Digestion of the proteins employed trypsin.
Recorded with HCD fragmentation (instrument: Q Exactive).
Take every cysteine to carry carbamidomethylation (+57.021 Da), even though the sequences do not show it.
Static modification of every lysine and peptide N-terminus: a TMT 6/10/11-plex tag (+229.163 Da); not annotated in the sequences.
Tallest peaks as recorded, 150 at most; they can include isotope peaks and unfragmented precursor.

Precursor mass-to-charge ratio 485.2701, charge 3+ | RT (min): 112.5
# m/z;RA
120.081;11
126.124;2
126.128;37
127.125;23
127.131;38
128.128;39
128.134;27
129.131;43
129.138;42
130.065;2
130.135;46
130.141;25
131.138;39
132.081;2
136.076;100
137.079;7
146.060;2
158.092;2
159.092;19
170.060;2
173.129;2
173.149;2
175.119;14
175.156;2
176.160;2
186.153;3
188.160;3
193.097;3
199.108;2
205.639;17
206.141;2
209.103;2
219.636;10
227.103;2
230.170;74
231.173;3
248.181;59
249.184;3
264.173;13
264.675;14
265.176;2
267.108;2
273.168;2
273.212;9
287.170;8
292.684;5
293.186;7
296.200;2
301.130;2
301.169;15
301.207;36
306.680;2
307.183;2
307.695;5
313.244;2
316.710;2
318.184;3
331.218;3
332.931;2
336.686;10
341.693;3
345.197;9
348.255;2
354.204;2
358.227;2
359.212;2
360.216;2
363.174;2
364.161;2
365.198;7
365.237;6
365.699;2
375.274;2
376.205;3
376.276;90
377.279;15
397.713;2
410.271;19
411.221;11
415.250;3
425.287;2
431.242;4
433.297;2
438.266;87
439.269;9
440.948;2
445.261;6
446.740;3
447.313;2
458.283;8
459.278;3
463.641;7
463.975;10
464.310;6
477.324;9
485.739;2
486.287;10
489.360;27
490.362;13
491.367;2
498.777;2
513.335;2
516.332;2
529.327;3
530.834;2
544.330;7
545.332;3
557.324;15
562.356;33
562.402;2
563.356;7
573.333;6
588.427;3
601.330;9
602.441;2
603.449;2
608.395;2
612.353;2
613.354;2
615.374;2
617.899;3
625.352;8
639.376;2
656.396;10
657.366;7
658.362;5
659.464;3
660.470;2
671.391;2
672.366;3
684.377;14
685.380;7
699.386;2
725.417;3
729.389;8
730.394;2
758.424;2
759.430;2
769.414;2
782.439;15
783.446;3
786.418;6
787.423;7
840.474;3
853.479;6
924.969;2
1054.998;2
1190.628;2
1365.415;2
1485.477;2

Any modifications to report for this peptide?
Modifications to report: none.

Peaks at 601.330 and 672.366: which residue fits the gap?
The gap equals 71.036 and corresponds to alanine (A), which has a residue mass of 71.037.

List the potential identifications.
1. AHYAGYWK, confident

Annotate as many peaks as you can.
376.276 -> y1 | 562.356 -> y2 | 725.417 -> y3 | 782.439 -> y4 | 853.479 -> y5 | 301.207 -> b1 | 438.266 -> b2 | 219.636 -> b2(2+) | 601.330 -> b3 | 301.169 -> b3(2+) | 672.366 -> b4 | 336.686 -> b4(2+) | 729.389 -> b5 | 365.198 -> b5(2+) | 273.168 -> y2-NH3(2+) | 273.212 -> a1 | 410.271 -> a2 | 573.333 -> a3 | 301.130 -> int. HY | 136.076 -> Y immonium | 159.092 -> W immonium | 230.170 -> cleaved tag | 126.124 -> reporter ion | 126.128 -> reporter ion | 127.125 -> reporter ion | 127.131 -> reporter ion | 128.128 -> reporter ion | 128.134 -> reporter ion | 129.131 -> reporter ion | 129.138 -> reporter ion | 130.135 -> reporter ion | 130.141 -> reporter ion | 131.138 -> reporter ion | 137.079 -> Y immonium M+1 | 231.173 -> cleaved tag M+1 | 365.699 -> b5(2+) M+1 | 377.279 -> y1 M+1 | 439.269 -> b2 M+1 | 563.356 -> y2 M+1 | 730.394 -> b5 M+1 | 783.446 -> y4 M+1

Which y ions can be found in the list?
y1, y2, y3, y4 and y5.